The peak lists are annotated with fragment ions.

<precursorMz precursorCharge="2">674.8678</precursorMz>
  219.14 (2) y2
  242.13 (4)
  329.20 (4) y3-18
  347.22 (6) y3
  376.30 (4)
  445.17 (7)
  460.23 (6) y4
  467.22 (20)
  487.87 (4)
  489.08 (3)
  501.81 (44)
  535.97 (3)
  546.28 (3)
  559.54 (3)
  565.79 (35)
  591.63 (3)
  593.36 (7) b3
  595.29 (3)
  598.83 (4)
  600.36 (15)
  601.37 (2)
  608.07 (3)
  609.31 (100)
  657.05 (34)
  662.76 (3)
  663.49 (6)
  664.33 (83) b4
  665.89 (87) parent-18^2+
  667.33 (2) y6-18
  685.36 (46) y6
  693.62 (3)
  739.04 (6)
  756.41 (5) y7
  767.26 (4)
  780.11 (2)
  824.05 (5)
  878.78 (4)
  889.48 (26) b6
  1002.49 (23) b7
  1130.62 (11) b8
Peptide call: [TMT6plex]-TDFAPQLQSL, probability 0.99
Modified residues: a TMT 6/10/11-plex tag on the N-terminus
Theoretical neutral mass: 1347.7237 Da
Intensity explained: 48%
Cleavages seen: 5 of 9
Protein: Biphenyl hydrolase like (Bphl, F7FBS0)
Peptide ends: one end was not made by the enzyme

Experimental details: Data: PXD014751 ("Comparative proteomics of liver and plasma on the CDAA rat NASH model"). Organism of origin: Rattus norvegicus. Sample details: strain: Han Wistar (RjHan:WI); time: 12 weeks on diet; diet: CDAA and CSAA animals mixed in one TMT plex. Digestion enzyme: trypsin. Instrument used: Orbitrap Fusion Lumos. Fragmentation used: CID. Fragment m/z values are accurate only to about 0.5.